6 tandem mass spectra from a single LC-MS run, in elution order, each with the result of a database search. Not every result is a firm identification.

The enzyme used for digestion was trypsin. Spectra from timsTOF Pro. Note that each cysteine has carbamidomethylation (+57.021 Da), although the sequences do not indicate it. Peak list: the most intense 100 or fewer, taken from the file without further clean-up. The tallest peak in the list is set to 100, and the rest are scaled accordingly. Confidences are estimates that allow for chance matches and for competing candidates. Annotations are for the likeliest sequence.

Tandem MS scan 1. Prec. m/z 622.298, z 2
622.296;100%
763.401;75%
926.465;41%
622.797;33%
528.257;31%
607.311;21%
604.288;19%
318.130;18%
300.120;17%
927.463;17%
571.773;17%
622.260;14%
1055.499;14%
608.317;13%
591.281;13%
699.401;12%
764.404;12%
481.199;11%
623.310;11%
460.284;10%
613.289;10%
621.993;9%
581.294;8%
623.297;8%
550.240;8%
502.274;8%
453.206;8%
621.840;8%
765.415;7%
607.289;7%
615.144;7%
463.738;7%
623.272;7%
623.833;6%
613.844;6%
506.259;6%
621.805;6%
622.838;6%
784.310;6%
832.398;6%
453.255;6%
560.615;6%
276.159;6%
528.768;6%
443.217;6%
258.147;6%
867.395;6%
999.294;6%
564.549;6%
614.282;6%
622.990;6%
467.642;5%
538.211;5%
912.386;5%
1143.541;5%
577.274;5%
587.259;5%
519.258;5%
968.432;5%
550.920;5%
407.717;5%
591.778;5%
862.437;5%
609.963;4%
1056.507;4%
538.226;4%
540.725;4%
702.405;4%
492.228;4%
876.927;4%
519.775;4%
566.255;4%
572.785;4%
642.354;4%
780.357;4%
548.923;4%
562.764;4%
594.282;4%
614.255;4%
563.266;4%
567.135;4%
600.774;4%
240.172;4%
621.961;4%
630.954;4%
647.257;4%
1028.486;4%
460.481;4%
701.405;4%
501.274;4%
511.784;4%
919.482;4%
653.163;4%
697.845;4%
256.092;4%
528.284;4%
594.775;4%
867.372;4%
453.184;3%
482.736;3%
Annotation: y2+ +EK = 276.159; y4+ +LA = 460.284; y5+ +M(ox) = 607.311; y7+ +GV = 763.401; y8+ +Y = 926.465; y8++ = 463.738; y9+ +E = 1055.499; y9++ = 528.257; y10++ +S = 571.773; b3+ +TSE = 318.130; b4+ +Y = 481.199; b5+ +G = 538.211; b7+ +VM(ox) = 784.310; b9+ +LA = 968.432; y2-H2O+ = 258.147; y7-CH4SO+ = 699.401; y9-H2O++ = 519.258; y10-H2O++ = 562.764; b3-H2O+ = 300.120; parent-H2O++ = 613.289; parent++ = 622.296; y10-H2O++ isotope = 563.266; y5+ isotope = 608.317; parent++ isotope = 622.797; y7+ isotope = 764.404; y8+ isotope = 927.463; y9+ isotope = 1056.507
Best match: TSEYGVM(ox)LAEK (99%)

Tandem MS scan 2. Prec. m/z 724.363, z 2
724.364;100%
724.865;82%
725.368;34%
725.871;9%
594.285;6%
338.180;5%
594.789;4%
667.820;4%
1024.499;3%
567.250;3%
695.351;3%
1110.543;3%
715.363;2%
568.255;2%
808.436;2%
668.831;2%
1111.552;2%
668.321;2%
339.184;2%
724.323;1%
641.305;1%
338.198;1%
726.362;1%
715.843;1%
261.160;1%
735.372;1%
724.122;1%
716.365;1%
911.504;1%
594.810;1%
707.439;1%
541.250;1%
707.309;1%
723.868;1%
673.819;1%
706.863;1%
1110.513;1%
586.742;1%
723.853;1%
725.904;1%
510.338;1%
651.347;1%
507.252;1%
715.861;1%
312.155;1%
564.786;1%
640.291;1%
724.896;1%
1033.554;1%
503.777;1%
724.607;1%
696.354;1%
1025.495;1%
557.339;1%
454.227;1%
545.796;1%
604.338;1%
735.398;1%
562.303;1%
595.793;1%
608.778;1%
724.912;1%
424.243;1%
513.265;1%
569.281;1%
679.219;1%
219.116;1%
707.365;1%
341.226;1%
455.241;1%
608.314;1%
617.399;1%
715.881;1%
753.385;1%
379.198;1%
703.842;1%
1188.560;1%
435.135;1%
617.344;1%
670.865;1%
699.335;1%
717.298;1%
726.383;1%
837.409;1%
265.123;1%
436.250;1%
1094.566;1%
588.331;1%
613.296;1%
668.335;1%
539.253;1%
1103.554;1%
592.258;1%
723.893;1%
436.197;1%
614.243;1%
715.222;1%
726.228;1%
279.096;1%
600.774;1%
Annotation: y2+ +YR = 338.180; y5+ +GGD = 567.250; y6+ +K = 695.351; y7+ +I = 808.436; y8++ +T = 455.241; y9+ +D = 1024.499; y10++ +Y = 594.285; y11++ +F = 667.820; b2+ +LF = 261.160; b4+ +YD = 539.253; b5+ +T = 640.291; b6+ +I = 753.385; b10+ = 1110.543; b6-H2O+ = 735.372; parent-H2O++ = 715.363; parent-NH3++ = 715.843; parent++ = 724.364; y2+ isotope = 339.184; y5+ isotope = 568.255; y10++ isotope = 594.789; y11++ isotope = 668.321; y6+ isotope = 696.354; parent-H2O++ isotope = 715.861; parent-H2O++ 2nd isotope = 716.365; parent++ isotope = 724.865; parent++ 2nd isotope = 725.368; parent++ 3rd isotope = 725.871; y9+ isotope = 1025.495; b10+ isotope = 1111.552
Best match: LFYDTIKGGDYR (99%)

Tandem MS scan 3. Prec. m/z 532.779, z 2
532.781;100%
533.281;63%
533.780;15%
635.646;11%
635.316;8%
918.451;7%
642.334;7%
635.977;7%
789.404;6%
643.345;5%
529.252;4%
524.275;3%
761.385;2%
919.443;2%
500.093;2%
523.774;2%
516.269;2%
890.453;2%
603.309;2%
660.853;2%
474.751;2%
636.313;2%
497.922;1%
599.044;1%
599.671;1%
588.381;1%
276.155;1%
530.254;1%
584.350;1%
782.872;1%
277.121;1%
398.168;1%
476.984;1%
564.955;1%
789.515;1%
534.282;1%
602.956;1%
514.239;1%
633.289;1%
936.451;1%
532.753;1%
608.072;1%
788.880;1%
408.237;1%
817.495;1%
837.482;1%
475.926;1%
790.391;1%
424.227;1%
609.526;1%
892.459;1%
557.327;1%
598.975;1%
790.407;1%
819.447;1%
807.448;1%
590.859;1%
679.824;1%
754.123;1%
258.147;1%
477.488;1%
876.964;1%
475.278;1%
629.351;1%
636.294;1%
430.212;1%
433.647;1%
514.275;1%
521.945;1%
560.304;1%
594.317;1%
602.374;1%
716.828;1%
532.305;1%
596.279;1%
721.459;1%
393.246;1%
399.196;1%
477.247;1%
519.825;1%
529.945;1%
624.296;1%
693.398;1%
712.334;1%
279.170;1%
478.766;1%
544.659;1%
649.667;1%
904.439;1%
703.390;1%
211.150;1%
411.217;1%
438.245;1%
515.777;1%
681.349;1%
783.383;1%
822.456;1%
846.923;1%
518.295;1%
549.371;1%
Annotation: y2+ +EK = 276.155; b4+ = 529.252; b5+ +L = 642.334; b6+ +F = 789.404; b7+ +E = 918.451; y2-H2O+ = 258.147; y4-H2O+ = 518.295; a7+ = 890.453; parent-H2O++ = 523.774; parent++ = 532.781; b4+ isotope = 530.254; parent++ isotope = 533.281; parent++ 2nd isotope = 533.780; parent++ 3rd isotope = 534.282; b6+ isotope = 790.407
Best match: (pyro)-QFRNLFEK (35%)

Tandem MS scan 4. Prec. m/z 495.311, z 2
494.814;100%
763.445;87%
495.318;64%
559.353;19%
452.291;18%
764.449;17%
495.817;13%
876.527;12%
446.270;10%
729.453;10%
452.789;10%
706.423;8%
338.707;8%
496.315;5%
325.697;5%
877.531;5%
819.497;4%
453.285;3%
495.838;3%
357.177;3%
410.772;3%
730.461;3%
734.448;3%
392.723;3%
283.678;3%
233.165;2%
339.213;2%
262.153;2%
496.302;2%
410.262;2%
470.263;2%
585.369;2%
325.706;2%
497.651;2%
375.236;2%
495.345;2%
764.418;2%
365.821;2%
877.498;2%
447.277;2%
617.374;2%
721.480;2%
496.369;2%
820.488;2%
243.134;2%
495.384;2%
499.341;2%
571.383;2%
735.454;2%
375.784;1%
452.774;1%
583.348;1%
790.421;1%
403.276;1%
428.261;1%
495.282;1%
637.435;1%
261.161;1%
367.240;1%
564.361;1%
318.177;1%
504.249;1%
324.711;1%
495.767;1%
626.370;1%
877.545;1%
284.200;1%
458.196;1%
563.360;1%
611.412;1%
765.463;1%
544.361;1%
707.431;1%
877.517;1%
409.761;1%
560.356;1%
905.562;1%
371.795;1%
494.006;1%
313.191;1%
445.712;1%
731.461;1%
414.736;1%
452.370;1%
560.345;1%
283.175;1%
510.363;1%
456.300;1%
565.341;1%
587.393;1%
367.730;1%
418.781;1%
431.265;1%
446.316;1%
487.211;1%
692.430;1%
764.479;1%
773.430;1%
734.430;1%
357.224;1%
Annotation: y2+ +NK = 261.161; y3+ +G = 318.177; y7+ = 763.445; y8+ +I = 876.527; b4+ = 431.265; b5+ +K = 559.353; b7+ +LG = 729.453; b5+ isotope = 560.356; b7+ isotope = 730.461; b7+ 2nd isotope = 731.461; y7+ isotope = 764.449; y8+ isotope = 877.531
Best match: LIFGKLGNK (70%); LIGFKLGNK (15%)

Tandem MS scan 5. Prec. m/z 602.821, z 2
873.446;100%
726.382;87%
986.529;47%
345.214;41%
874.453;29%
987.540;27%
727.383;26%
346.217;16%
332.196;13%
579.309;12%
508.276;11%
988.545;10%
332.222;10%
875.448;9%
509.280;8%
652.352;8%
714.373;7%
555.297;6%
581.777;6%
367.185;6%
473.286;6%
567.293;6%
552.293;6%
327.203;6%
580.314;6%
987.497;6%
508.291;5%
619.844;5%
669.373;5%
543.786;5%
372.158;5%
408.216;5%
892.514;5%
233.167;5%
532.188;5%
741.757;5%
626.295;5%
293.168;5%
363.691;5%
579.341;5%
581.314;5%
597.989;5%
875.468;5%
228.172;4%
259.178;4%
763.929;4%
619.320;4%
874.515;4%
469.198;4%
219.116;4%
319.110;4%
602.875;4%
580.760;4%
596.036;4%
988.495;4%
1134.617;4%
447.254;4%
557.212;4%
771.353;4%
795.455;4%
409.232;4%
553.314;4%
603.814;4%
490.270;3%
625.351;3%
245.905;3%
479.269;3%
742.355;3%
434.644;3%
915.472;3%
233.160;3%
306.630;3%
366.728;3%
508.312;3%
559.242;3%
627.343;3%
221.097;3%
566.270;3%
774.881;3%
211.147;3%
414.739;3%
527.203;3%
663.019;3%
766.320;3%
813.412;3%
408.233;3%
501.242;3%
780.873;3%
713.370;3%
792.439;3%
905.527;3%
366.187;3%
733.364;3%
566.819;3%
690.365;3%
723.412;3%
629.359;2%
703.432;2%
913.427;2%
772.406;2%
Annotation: y3+ +PTK = 345.214; y4+ +Y = 508.276; y5+ +A = 579.309; y6+ +F = 726.382; y6++ = 363.691; y7+ +F = 873.446; y8+ +L = 986.529; b2+ +AF = 219.116; b3+ +L = 332.196; b4+ +F = 479.269; y3-H2O+ = 327.203; y4-H2O+ = 490.270; int FLFF = 555.297; y3+ isotope = 346.217; y5+ isotope = 580.314; y6+ isotope = 727.383; y7+ isotope = 874.453; y8+ isotope = 987.540; y8+ 2nd isotope = 988.545
Best match: AFLFFAYPTK (99%)

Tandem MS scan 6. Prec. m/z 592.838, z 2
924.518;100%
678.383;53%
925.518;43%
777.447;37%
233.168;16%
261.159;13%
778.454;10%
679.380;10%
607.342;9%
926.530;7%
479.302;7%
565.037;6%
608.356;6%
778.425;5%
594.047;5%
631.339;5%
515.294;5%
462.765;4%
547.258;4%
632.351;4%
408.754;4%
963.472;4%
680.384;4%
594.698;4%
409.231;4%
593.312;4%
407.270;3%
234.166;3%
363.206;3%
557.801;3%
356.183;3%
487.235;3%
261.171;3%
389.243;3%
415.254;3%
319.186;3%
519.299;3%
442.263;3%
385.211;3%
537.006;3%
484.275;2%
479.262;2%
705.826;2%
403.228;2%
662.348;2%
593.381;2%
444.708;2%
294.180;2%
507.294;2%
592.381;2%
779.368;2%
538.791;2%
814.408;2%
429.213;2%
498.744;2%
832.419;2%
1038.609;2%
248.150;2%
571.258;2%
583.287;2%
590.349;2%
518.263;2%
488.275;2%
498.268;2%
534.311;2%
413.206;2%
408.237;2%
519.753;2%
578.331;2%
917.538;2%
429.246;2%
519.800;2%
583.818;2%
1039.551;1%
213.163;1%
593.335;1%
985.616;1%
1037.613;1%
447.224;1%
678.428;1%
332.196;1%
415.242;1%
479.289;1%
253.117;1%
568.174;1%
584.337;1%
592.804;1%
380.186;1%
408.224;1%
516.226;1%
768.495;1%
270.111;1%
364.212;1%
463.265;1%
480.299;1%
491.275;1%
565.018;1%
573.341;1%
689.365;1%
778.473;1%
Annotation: y2+ +NK = 261.159; y3+ +F = 408.224; y4+ +V = 507.294; y5+ +A = 578.331; y7+ +AE = 778.425; b2+ +VL = 213.163; b4+ +PP = 407.270; b6+ +AE = 607.342; b7+ +A = 678.383; b8+ +V = 777.447; b9+ +F = 924.518; y6-H2O+ = 689.365; int EAVF = 447.224; b7+ isotope = 679.380; b7+ 2nd isotope = 680.384; b8+ isotope = 778.454; b9+ isotope = 925.518; b9+ 2nd isotope = 926.530
Best match: VLPPAEAVFNK (85%)